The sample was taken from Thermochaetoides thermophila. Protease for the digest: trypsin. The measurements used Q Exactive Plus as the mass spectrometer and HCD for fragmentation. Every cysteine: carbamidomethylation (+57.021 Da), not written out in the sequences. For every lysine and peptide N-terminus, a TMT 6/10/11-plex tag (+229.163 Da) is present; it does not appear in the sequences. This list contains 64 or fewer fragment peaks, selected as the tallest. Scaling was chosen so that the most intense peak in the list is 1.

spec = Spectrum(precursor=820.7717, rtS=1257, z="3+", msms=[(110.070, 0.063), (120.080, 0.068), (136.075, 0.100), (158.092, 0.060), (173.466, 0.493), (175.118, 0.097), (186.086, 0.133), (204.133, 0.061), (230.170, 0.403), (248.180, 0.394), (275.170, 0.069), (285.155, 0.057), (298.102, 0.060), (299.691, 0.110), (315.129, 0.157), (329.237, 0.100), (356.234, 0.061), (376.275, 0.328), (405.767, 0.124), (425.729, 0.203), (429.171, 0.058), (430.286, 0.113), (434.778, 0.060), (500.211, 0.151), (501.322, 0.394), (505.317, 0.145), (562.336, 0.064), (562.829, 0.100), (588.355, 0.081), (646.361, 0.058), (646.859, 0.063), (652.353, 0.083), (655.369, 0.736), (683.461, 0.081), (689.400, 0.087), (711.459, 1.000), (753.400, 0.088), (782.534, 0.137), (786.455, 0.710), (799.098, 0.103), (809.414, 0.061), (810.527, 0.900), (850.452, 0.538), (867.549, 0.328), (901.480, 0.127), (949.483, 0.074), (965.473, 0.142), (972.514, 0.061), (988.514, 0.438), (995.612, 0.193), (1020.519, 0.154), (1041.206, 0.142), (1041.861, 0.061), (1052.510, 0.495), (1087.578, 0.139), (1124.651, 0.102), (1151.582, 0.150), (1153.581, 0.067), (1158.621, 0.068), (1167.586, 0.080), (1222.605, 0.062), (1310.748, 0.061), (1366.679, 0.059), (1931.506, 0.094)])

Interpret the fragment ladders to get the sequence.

The 3+ precursor at m/z 820.7717 corresponds to a neutral mass of 2459.293 Da.

y ladder (C-terminus first), start = water + proton (19.018):
y1 376.275: +357.257 = K(+229.16)
y2 505.317: +129.042 = E
y3 652.353: +147.036 = M(+15.99)
y4 753.400: +101.047 = T
y5 850.452: +97.052 = P
y6 965.473: +115.021 = D
y7 1052.510: +87.037 = S
y8 1151.582: +99.072 = V
y9 1222.605: +71.023 = A
Remaining mass between the last y ion and MH+: 1237.70 = residues not identified by this step

b fragments, read from the N-terminus, starting with one proton (1.007):
b1 329.237: +328.230 = V with the terminal +229.16
b2 430.286: +101.049 = T
b3 501.322: +71.036 = A
b5 711.459: +210.137 = a gap that fits L/I + P (order open)
b6 810.527: +99.068 = V
b7 867.549: +57.022 = G
b8 995.612: +128.063 = Q
b9 1124.651: +129.039 = E

Between the cleavages of b 1124.651 and y 1222.605, by the precursor mass: 114.05 = N

That gives VTA<210.137>VGQENAVSDPTM(ox)EK; these steps do not settle the rest.

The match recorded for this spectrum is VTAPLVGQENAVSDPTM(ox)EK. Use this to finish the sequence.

The gap of 210.137 is PL, calculated 210.137.
Peptide mass: 2459.298 Da (calculated).

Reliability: confident, 99%
Ions assigned: 158.092 (int. GQ-CO) | 186.086 (int. GQ) | 230.170 (intact tag) | 285.155 (int. VGQ) | 315.129 (int. GQE) | 329.237 (b(1)) | 376.275 (y(1)) | 425.729 (y(5) 2+) | 429.171 (int. GQEN) | 430.286 (b(2)) | 501.322 (b(3)) | 505.317 (y(2)) | 588.355 (y(3)-CH4SO) | 652.353 (y(3)) | 683.461 (a(5)) | 689.400 (y(4)-CH4SO) | 711.459 (b(5)) | 753.400 (y(4)) | 782.534 (a(6)) | 786.455 (y(5)-CH4SO) | 810.527 (b(6)) | 850.452 (y(5)) | 867.549 (b(7)) | 901.480 (y(6)-CH4SO) | 965.473 (y(6)) | 988.514 (y(7)-CH4SO) | 995.612 (b(8)) | 1052.510 (y(7)) | 1087.578 (y(8)-CH4SO) | 1124.651 (b(9)) | 1151.582 (y(8)) | 1158.621 (y(9)-CH4SO) | 1222.605 (y(9))